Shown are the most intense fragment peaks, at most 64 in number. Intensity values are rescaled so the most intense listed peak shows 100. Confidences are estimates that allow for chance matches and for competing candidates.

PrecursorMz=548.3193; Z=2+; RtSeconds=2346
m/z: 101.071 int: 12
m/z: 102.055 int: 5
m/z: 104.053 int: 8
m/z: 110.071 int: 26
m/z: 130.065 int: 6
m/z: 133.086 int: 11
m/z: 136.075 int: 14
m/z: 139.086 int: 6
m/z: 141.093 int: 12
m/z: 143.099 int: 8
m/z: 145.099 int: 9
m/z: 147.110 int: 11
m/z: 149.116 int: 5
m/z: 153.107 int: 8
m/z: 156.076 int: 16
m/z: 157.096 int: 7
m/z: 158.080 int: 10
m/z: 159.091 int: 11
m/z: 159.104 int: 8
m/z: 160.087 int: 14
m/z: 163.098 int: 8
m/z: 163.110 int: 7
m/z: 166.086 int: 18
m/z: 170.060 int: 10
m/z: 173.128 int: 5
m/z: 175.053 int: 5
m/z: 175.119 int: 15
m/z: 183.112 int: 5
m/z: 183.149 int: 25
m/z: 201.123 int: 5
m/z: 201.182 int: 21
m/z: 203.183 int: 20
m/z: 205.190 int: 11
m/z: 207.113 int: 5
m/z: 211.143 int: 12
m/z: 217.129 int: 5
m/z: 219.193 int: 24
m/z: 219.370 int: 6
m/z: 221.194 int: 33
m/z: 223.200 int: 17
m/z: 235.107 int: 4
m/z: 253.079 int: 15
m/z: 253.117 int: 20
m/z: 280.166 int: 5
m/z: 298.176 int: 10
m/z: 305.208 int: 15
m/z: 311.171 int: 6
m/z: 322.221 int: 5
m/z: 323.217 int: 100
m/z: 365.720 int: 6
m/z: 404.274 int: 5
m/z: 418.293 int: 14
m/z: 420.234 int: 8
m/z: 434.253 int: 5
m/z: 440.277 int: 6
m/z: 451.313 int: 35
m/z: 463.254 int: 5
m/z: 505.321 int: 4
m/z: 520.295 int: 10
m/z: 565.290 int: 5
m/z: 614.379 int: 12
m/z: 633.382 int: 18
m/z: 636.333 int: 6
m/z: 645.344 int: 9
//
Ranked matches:
  (itraq8)-LSQPLSF (uncertain, 50%)
Precursor neutral mass: 1094.624 Da
Assigned peaks:
101.071 → immonium Q
166.086 → y1
235.107 → y2-H2O
253.117 → y2
305.208 → tag ion
418.293 → b1
463.254 → y4
505.321 → b2
633.382 → b3

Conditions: Material from Penaeus vannamei was analysed. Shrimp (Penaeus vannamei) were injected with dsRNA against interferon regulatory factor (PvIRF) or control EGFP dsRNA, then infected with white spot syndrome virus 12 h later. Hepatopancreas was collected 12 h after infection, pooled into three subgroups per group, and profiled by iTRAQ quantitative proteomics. Experimental condition: material: hepatopancreas; treatment: white spot syndrome virus infection; time: 12 h post infection. The proteins were cleaved with trypsin. Tandem mass spectra were obtained on Q Exactive HF.